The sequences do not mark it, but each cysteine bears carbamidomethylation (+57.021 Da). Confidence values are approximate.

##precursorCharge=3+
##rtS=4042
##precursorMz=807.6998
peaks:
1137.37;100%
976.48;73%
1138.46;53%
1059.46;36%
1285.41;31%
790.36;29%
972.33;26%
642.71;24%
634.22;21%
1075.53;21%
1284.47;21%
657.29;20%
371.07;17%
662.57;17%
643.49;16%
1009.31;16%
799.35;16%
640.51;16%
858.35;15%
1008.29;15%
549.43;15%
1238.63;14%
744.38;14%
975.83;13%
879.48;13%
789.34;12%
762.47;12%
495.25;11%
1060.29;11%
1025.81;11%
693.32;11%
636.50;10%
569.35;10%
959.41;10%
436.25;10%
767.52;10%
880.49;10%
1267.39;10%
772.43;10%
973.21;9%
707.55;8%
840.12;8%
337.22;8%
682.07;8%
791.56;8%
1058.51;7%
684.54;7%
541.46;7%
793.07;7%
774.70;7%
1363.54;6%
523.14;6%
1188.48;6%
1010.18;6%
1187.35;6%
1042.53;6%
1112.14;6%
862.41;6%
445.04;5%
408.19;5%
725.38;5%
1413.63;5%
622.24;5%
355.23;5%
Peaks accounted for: b10+ at 1137.37, b10+ isotope at 1138.46, y11+ at 1059.46, y10+ at 972.33, y14++ at 642.71, y14+ at 1284.47, y7+ at 657.29, b3+ at 371.07, y9+ at 858.35, b9+ or b20-H2O++ at 1008.29, y8+ at 744.38, b8+ at 879.48, y11+ isotope at 1060.29, y21++ at 1025.81, b7+ at 693.32, b6+ at 636.50, b10++ at 569.35, y10+ isotope at 973.21, y15++ at 707.55, b13++ at 682.07, y13+ at 1187.35, b8-NH3+ at 862.41, b14++ at 725.38, y15+ at 1413.63
Proposed sequence: DVRPPAGWEEPGASNNSGDN[-17.0265]GSPK
Estimated confidence: likely, 65%
Close rivals: none found
Precursor neutral mass: 2420.078 Da

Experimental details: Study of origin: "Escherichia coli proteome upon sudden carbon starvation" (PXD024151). Material from Escherichia coli was analysed. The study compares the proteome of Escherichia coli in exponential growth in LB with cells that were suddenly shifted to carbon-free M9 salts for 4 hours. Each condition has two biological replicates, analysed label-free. The sample: material: cells. The protein sample was treated with trypsin for digestion. Run on LTQ Orbitrap Elite, fragmented with CID. Fragments were measured at unit resolution, so match them within 0.5 m/z.